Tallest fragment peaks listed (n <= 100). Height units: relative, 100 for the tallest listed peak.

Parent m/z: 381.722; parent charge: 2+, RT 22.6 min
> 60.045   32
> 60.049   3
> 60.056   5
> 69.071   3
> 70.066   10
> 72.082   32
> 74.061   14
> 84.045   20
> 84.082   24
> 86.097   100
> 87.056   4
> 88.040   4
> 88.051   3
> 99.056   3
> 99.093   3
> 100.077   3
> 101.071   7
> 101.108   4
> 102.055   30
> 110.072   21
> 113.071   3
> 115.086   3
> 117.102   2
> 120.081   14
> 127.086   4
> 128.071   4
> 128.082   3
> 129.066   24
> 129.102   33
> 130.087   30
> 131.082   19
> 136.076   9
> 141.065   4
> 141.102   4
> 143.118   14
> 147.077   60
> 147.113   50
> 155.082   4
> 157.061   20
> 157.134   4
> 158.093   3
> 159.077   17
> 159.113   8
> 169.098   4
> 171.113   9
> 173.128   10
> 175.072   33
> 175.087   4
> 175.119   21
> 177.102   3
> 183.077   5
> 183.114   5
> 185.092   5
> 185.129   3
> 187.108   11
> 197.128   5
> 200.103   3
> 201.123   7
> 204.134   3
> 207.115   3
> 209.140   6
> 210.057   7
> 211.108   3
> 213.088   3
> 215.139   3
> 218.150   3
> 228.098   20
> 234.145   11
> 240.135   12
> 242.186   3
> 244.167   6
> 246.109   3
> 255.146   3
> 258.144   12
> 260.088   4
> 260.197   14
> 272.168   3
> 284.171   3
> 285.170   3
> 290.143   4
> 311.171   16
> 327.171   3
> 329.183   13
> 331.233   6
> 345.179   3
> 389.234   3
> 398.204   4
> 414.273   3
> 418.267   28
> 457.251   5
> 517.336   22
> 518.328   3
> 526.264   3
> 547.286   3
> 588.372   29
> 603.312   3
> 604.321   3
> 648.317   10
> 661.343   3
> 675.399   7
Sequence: SSAVSAIK
Estimated confidence: 99%
Modified residues: none; Calculated monoisotopic mass: 761.4283 Da; Protein: Cullin-associated NEDD8-dissociated protein 1 (cand-1, G5ED41); Protein positions: 1023-1030; Organism: Caenorhabditis elegans; Neutral mass: 761.429 Da; Residues the ladder does not order: none
Assignments: 60.045: a1+, 72.082: immonium V, 84.082: immonium K-NH3, 86.097: immonium L/I, 101.108: immonium K, 129.102: y1-H2O+, 130.087: y1-NH3+, 131.082: internal SA-CO, 141.065: internal SA-H2O, 143.118: internal AV-CO, 147.077: a2+, 147.113: y1+, 157.061: b2-H2O+, 157.134: internal AI-CO, 159.077: internal SA, 159.113: internal VS-CO, 169.098: internal VS-H2O, 171.113: internal AV, 175.072: b2+, 185.129: internal AI, 187.108: internal VS, 201.123: y4-NH3++, 228.098: b3-H2O+, 240.135: internal SAV-H2O, 242.186: y2-H2O+, 246.109: b3+, 258.144: internal SAV, 260.197: y2+, 327.171: b4-H2O+, 329.183: internal AVSA, 331.233: y3+, 345.179: b4+, 418.267: y4+, 517.336: y5+, 588.372: y6+, 675.399: y7+

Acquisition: Species listed for the study: Caenorhabditis elegans and Homo sapiens. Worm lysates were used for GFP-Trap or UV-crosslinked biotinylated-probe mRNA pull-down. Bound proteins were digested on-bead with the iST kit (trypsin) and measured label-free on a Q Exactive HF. Protease for the digest: trypsin. Run on Q Exactive HF, fragmented with HCD.